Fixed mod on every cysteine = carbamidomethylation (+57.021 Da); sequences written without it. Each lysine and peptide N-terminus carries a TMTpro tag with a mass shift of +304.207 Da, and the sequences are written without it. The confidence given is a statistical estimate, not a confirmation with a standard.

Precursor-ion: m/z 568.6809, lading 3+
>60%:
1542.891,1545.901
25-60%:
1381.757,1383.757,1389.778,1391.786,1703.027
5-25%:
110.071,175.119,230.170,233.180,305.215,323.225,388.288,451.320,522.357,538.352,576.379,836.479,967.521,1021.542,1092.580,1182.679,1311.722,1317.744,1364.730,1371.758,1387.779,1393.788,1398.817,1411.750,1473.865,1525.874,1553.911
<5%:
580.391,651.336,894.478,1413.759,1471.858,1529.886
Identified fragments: 451.32 y1, 305.22 intact tag, 967.52 y6, 1182.68 b5, 836.48 y5, 522.36 y2
Top candidate: KMGEQAK
Match confidence: likely, 80%
Observed mass: 1703.021 Da

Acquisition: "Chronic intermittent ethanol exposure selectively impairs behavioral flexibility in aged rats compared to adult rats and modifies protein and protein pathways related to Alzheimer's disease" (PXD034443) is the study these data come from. Sample from Rattus norvegicus. Proteins were digested with trypsin. The mass spectrometer used for acquisition was Q Exactive HF.